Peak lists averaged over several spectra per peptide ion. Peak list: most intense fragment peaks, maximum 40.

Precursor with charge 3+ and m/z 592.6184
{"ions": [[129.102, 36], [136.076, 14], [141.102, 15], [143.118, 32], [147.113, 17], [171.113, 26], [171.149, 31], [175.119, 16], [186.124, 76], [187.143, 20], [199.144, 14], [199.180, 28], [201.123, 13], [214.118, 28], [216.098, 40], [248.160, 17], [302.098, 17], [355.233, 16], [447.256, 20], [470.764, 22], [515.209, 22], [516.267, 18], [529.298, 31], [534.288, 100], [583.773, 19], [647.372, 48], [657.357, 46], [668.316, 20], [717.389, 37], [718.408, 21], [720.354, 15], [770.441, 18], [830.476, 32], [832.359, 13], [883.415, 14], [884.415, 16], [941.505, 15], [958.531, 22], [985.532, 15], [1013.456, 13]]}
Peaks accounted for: 147.113 -> y1 +K; 248.160 -> y2 +T; 447.256 -> y5 +GAA; 534.288 -> y6 +S; 647.372 -> y7 +I; 718.408 -> y8 +A; 214.118 -> b2 +[+57.0215]-GV; 515.209 -> b5 +GED; 129.102 -> y1-H2O; 186.124 -> a2; 216.098 -> SGA internal; 302.098 -> GED internal
Proposed peptide: [+57.0215]-GVGEDISDGGNAISGAATK - 0.80

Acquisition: The sample material stems from Escherichia coli. Precursor fragmentation: HCD.